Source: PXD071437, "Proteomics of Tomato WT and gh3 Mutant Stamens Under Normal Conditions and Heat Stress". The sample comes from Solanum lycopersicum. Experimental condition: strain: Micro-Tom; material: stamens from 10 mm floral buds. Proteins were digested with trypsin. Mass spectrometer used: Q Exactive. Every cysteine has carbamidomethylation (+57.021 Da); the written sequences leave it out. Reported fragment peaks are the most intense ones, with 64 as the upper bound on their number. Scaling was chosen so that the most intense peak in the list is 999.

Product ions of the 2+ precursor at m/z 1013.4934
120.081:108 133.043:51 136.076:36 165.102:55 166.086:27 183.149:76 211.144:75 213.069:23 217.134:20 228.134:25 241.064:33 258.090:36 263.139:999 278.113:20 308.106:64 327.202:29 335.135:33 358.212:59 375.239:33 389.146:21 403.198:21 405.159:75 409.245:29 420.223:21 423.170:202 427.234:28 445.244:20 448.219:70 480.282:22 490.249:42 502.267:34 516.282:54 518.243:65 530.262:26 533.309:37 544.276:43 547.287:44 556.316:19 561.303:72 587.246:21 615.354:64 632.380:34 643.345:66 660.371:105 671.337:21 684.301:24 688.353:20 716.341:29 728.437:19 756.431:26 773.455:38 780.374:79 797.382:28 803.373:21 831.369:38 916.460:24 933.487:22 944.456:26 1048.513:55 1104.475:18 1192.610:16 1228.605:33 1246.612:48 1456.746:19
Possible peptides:
  LGYNLVLCDPTPIFCPF 99%
Modifications: only the fixed ones; Chemical formula: C95H140N20O25S2; Precursor error: -0.9 ppm; Explained intensity: 79%; Backbone bonds with an ion: 11 of 16; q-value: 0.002; Source protein: Uncharacterized protein (A0A3Q7FP33); Taxon: Solanum lycopersicum; Observed mass: 2024.972 Da; Termini: one end was not made by the enzyme; Residues the ladder does not order: L1-N4, P10-T11, P12-I13
Assignments:
mz,ion
263.14,y2
423.17,y3
120.08,imm. F
660.37,b6
780.37,y6
183.15,internal-PI-CO
405.16,y3-H2O
211.14,internal-PI
561.30,b5
448.22,b4
643.35,b6-NH3
518.24,internal-PIFC
308.11,internal-FC
358.21,internal-PIF
1048.51,b9
133.04,imm. C(cam)
1246.61,b11
544.28,b5-NH3
773.46,b7
533.31,a5
258.09,internal-CP
136.08,imm. Y
632.38,a6
335.14,internal-GYN
1228.61,b11-H2O
327.20,internal-NLV
716.34,internal-PTPIFC
409.25,internal-PTPI
166.09,y1
756.43,b7-NH3
228.13,internal-NL
916.46,b8-NH3
933.49,b8
420.22,a4
389.15,internal-LCD
278.11,internal-YN
556.32,internal-PTPIF
1456.75,b13